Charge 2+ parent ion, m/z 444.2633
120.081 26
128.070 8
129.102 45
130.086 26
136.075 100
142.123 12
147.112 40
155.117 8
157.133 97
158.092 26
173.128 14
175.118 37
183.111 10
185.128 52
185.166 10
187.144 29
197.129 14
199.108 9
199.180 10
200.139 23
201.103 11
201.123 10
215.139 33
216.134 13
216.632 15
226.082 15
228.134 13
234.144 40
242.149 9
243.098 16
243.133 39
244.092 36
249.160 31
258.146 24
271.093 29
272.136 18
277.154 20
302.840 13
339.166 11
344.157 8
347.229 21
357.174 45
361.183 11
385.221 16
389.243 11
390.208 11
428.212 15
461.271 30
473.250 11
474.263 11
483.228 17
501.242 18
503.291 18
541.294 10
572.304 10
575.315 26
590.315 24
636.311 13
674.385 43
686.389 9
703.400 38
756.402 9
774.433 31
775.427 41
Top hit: IALENLSK
Certainty: 0.99
Mods: none
Elemental formula: C39H70N10O13
Mass error: -0.4 ppm
Share of listed intensity explained: 37%
Source protein: Protein FdhE homolog (fdhE, B4F0S1)
Taxon: Proteus mirabilis
Observed mass: 886.512 Da
Stretches of unproven order: none
Labelled peaks: 129.102 y1-H2O | 130.086 y1-NH3 | 147.112 y1 | 157.133 a2 | 185.128 b2 | 216.134 y2-H2O | 234.144 y2 | 339.166 internal LEN-H2O | 347.229 y3 | 357.174 internal LEN | 428.212 internal ALEN | 461.271 y4 | 541.294 b5 | 572.304 y5-H2O | 590.315 y5 | 703.400 y6 | 774.433 y7

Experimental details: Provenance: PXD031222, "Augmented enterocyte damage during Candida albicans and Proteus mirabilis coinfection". Species in the dataset: Candida albicans and Proteus mirabilis HI4320. Recorded for this sample: strain: HI4320; medium: KBM cell culture medium; treatment: none (unconditioned medium); time: 5 h. Digestion of the proteins employed trypsin. Mass spectrometer used: Q Exactive HF.